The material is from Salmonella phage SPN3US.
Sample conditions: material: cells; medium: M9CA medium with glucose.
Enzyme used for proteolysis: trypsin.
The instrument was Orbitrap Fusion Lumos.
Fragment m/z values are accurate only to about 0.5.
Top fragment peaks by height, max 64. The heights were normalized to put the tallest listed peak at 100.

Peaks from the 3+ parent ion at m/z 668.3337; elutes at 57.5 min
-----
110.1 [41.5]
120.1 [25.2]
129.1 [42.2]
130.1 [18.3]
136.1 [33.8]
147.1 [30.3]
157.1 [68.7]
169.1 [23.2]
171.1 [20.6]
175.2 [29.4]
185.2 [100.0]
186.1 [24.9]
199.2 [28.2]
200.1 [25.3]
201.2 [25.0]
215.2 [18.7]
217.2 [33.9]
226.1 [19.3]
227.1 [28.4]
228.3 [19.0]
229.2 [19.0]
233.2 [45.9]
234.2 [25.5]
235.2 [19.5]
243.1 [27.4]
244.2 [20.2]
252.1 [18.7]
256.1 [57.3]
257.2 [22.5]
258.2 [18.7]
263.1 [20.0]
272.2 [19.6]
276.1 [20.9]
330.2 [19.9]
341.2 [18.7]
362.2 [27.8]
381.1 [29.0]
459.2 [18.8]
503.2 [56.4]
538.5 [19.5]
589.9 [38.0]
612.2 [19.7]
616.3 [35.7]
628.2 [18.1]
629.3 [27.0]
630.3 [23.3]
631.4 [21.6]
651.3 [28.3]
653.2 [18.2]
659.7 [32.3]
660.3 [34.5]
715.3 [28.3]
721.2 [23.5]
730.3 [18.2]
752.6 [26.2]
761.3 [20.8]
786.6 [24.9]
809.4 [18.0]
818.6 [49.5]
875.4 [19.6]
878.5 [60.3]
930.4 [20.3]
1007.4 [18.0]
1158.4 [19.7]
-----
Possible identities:
- LAALMAQM[+15.9949]PYHHEIFSK (prob. 0.60)
- LAALM[+15.9949]AQMPYHHEIFSK (prob. 0.30)
Localization is not certain.
Organism: Salmonella phage
Measured neutral mass: 2001.979 Da
Peaks accounted for for the leading candidate: y1 = 147.1; y3 = 381.1; y10++ = 653.2; y12++ = 752.6; b2 = 185.2; b3 = 256.1; y1-H2O = 129.1; a2 = 157.1; Imm-H = 110.1; Imm-F = 120.1; Imm-Y = 136.1